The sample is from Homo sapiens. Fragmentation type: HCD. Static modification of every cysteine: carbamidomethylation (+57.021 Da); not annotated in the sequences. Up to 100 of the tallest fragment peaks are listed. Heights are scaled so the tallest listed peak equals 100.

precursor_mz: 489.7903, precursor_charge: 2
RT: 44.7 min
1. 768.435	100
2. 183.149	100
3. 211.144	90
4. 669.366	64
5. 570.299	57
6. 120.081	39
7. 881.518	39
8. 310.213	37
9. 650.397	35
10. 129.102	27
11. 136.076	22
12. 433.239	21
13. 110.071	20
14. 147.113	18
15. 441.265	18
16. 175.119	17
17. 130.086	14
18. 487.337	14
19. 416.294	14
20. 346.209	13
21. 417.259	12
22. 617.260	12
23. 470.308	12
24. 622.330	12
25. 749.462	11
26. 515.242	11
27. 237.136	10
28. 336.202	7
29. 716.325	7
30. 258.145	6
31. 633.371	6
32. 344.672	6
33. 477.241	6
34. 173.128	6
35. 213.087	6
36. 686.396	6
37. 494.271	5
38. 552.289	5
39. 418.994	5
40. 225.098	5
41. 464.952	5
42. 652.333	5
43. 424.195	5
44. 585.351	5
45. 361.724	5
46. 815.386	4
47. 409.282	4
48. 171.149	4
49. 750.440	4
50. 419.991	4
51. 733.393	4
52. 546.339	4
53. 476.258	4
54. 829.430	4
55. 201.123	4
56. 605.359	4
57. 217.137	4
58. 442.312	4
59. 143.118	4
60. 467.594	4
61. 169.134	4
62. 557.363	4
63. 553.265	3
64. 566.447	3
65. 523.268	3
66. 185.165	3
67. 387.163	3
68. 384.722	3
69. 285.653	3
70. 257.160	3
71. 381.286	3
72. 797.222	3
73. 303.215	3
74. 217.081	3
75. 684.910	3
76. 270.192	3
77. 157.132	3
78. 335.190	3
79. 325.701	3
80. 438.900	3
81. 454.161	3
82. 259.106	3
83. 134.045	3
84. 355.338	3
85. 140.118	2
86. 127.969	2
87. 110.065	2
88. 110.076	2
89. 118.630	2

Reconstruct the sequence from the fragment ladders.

The 2+ precursor ion, m/z 489.7903, has neutral mass 977.566 Da.

y ladder from the C-terminus, baseline water + proton = 19.018:
y1 147.113: +128.095 = K
y3 346.209: +199.096 = a gap, perhaps A + Q
y4 433.239: +87.030 = S
y5 570.299: +137.060 = H
y6 669.366: +99.067 = V
y7 768.435: +99.069 = V
y8 881.518: +113.083 = L/I
From the last y ion up to MH+: 97.06 = P

Stepping through the b ions from the N-terminus, beginning from a proton (1.007):
b2 211.144: +210.137 = a gap, perhaps L/I + P
b3 310.213: +99.069 = V
b4 409.282: +99.069 = V
b5 546.339: +137.057 = H
b6 633.371: +87.032 = S
From the last b ion to the whole peptide (MH+, less water): 327.19 = a gap, not read here

These steps get as far as PLVVHS[199.096 Da]K, leaving the gaps open. Mass does not tell L from I, so L stands for either.

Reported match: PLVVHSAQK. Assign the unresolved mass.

199.096: AQ, 199.096 by calculation
Total: 977.566 Da calculated, 977.566 Da from the precursor.

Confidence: 0.99
Peaks accounted for:
147.11: y1
346.21: y3
433.24: y4
570.30: y5
285.65: y5 2+
669.37: y6
335.19: y6 2+
768.44: y7
384.72: y7 2+
881.52: y8
441.27: y8 2+
211.14: b2
310.21: b3
409.28: b4
546.34: b5
633.37: b6
129.10: y1-H2O
130.09: y1-NH3
257.16: y2-H2O
258.15: y2-NH3
552.29: y5-H2O
686.40: b7-H2O
183.15: a2
381.29: a4
225.10: int. HS
237.14: int. VH
336.20: int. VVH
424.20: int. HSAQ
110.07: Imm-H